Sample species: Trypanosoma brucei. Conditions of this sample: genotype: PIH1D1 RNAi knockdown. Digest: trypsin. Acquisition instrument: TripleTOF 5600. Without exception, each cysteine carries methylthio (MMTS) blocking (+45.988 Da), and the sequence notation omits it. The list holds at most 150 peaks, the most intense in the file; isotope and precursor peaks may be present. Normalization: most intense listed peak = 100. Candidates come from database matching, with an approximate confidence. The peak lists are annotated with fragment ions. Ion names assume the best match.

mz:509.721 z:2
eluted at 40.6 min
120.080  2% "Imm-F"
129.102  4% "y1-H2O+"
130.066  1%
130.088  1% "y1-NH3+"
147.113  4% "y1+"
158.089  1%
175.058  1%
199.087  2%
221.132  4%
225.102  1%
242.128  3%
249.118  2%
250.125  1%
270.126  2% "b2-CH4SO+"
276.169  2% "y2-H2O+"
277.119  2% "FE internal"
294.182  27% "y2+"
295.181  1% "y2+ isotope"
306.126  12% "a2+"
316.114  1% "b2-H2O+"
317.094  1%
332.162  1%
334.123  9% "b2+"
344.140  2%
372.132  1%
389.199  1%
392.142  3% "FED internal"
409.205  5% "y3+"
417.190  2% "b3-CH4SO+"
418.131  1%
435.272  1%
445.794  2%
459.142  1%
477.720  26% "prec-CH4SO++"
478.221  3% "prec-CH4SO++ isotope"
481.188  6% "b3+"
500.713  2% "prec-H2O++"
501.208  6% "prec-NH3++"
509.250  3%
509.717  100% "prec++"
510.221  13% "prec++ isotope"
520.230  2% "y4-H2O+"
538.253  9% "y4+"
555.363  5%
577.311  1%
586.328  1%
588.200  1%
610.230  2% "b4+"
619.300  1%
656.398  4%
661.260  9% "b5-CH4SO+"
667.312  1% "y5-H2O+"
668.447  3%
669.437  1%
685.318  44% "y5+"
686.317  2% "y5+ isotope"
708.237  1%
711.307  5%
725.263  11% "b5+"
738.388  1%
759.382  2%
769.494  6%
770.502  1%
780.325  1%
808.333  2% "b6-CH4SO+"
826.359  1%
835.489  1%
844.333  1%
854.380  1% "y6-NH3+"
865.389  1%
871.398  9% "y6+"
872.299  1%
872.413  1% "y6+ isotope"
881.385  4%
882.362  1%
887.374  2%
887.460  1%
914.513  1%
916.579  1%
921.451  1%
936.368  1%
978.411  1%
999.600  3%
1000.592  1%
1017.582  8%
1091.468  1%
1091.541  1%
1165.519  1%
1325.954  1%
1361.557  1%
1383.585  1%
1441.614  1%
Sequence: M[Oxidation]WFEDFK [99%]
Calculated monoisotopic mass: 1017.4266 Da; Bond coverage: 6 of 6; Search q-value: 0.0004; From protein: Dynein, putative (Tb11.01.5910, Q382A7); Protein's organism: Trypanosoma brucei; Residues the ladder does not order: none